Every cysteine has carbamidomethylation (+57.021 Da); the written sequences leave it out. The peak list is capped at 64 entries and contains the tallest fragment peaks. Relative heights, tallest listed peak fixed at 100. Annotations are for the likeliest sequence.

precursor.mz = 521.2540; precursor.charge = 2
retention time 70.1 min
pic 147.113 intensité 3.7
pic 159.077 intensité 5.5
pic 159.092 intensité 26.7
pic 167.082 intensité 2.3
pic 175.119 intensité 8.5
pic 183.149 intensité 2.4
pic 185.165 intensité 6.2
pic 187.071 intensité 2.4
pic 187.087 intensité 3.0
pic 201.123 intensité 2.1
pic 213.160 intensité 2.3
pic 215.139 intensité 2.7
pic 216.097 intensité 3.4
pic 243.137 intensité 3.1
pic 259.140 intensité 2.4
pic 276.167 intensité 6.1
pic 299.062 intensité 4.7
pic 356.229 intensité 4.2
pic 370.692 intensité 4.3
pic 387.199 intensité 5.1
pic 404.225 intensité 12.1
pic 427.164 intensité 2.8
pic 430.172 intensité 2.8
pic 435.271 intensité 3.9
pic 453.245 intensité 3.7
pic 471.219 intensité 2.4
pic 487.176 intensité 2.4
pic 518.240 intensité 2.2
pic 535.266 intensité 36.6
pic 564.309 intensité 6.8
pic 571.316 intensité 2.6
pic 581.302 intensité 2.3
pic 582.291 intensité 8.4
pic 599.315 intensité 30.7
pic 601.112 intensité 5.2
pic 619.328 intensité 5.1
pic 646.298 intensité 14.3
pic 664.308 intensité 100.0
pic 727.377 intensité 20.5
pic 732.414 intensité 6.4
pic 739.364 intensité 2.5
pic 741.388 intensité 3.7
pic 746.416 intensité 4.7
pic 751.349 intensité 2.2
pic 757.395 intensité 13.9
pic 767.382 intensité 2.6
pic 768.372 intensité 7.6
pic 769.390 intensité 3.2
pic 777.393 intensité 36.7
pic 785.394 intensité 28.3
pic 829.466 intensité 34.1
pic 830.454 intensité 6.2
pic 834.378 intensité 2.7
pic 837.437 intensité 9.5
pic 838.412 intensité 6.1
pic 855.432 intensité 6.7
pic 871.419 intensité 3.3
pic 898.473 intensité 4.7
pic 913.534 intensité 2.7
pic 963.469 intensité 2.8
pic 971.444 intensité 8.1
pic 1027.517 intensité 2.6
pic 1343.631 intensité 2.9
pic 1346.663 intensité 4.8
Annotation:
175.12 y1
435.27 y3
564.31 y4
727.38 y5
855.43 y6
187.07 b2
838.41 y6-NH3
159.08 a2
Candidates:
1. DAQYEFLR (90%)
PTMs: none; Elemental formula: C47H68N12O15; Theoretical neutral mass: 1040.4927 Da; Mass error: +0.7 ppm; Bond coverage: 5 of 7; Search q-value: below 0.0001

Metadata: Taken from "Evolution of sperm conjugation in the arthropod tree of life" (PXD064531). Recorded for this sample: organism: Cuerna striata; material: spermatostyles (pooled from several males); extract: SDS-PAGE gel slice, in-gel tryptic digest; fraction: gel slice 2. Protease used: trypsin. For these measurements the instrument was Orbitrap Fusion Lumos.